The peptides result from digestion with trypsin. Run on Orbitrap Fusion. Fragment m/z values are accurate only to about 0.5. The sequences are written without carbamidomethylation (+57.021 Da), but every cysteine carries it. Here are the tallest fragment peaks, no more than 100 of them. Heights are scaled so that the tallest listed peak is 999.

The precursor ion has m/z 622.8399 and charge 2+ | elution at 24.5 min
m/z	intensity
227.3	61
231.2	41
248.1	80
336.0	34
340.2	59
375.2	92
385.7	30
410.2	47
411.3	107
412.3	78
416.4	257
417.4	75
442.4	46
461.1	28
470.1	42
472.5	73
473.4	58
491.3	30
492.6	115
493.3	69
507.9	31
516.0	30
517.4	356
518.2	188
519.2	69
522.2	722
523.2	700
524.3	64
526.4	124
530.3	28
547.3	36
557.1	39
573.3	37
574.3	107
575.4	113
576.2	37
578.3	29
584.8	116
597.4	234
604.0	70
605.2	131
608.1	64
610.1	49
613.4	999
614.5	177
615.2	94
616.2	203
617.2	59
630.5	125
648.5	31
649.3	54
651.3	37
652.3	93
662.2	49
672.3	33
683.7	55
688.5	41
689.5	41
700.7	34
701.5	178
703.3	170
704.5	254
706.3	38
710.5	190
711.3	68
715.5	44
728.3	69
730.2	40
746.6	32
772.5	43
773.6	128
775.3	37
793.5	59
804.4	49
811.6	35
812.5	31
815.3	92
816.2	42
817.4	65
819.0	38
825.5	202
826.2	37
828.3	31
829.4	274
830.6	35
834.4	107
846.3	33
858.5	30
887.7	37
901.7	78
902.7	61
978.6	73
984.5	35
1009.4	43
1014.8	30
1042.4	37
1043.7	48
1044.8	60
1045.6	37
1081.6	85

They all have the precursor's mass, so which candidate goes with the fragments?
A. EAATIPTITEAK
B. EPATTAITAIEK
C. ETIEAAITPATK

Choice C, ETIEAAITPATK. Matched b and y ions: 3 for A, 2 for B and 14 for C.

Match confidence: 0.99
Labelled peaks: 248.1 [y2], 416.4 [y4], 417.4 [y4+i], 517.4 [y5], 526.4 [b5-H2O], 615.2 [b6], 630.5 [y6], 701.5 [y7], 710.5 [b7-H2O], 711.3 [b7-H2O+i], 772.5 [y8], 829.4 [b8]